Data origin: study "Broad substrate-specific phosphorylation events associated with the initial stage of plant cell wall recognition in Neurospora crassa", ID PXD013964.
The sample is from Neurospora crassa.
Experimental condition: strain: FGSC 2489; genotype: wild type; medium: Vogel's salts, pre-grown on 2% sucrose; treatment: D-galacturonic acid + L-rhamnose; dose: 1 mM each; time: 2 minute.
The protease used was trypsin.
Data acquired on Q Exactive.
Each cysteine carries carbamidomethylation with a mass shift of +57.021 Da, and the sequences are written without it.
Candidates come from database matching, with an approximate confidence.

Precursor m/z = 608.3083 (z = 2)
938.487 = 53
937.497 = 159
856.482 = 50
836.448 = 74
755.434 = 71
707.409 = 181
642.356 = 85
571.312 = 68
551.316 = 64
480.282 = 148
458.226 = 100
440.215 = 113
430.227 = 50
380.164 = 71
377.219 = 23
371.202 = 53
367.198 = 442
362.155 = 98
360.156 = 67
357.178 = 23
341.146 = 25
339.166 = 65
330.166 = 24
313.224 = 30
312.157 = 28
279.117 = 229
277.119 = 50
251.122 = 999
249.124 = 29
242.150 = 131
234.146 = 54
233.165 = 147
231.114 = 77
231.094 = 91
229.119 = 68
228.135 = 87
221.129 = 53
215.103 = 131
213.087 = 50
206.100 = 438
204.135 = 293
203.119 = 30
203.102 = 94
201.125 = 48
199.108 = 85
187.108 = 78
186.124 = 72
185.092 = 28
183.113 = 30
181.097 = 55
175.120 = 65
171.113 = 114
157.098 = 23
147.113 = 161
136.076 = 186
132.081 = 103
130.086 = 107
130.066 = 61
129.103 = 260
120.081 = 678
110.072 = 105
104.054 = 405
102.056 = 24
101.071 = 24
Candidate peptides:
1. MFTEVGAIYGK, 99%
Modifications: none; Monoisotopic mass: 1214.6005 Da; Precursor error: +1.2 ppm; Explained intensity: 67%; Bonds covered: 8 of 10; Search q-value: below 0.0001; Organism: Neurospora crassa; Measured neutral mass: 1214.602 Da
Identified fragments: 102.056 is imm. E | 104.054 is imm. M | 120.081 is imm. F | 129.103 is y1-18 | 130.086 is y1-17 | 136.076 is imm. Y | 147.113 is y1 | 157.098 is int. VG | 186.124 is y2-18 | 187.108 is y2-17 | 201.125 is int. EV-28 | 204.135 is y2 | 221.129 is int. FT-28 | 228.135 is int. VGA | 229.119 is int. EV | 231.114 is int. FT-18 | 242.150 is int. GAI | 249.124 is int. FT | 251.122 is a2 | 279.117 is b2 | 312.157 is int. TEV-18 | 330.166 is int. TEV | 357.178 is int. EVGA | 362.155 is b3-18 | 367.198 is y3 | 380.164 is b3 | 480.282 is y4 | 551.316 is y5 | 707.409 is y7 | 836.448 is y8 | 937.497 is y9